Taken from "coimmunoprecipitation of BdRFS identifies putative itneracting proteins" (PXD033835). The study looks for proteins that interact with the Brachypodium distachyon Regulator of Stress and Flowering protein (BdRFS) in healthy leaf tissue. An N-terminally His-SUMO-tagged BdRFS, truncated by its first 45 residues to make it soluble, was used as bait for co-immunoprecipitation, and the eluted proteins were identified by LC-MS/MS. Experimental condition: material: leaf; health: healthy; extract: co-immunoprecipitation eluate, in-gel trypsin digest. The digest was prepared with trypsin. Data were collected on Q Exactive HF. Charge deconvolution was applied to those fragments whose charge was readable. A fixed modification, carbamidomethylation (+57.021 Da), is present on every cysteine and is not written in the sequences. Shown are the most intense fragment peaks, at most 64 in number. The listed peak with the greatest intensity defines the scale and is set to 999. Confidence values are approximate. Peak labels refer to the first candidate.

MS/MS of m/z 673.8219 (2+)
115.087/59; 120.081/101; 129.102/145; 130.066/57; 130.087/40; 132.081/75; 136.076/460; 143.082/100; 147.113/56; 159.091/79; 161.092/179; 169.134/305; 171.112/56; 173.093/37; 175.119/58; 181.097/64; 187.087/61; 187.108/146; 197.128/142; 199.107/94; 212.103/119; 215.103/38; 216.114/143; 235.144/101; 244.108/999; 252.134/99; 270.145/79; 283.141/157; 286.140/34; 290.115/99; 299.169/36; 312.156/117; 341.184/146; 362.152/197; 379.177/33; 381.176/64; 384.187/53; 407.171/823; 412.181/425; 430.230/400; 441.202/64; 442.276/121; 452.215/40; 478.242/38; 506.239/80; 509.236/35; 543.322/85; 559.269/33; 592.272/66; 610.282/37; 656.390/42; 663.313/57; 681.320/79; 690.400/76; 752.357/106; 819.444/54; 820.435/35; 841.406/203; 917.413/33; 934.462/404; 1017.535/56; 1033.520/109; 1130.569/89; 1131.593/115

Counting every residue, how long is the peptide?
The peptide has 13 residues.

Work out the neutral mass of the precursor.
1345.629 Da = 2 × (m/z − 1.00728).

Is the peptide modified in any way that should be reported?
No, there is none to report.

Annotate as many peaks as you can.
[(136.076, "imm. Y"), (143.082, "y2-H2O"), (159.091, "imm. W"), (161.092, "y2"), (169.134, "internal VP-CO"), (171.112, "internal PT-CO"), (173.093, "internal TA"), (181.097, "internal PT-H2O"), (197.128, "internal VP"), (199.107, "internal PT"), (212.103, "internal PN"), (216.114, "a2"), (244.108, "b2"), (252.134, "internal PTA-H2O"), (270.145, "internal PTA"), (283.141, "internal PNA"), (341.184, "internal PTAA"), (379.177, "a3"), (407.171, "b3"), (412.181, "internal PNAE"), (430.230, "y5"), (478.242, "a4"), (506.239, "b4"), (509.236, "internal PNAEP"), (559.269, "y6"), (610.282, "internal PNAEPT"), (841.406, "y9"), (917.413, "b8")]

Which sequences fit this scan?
1) GWYVPNAEPTAAA - 0.99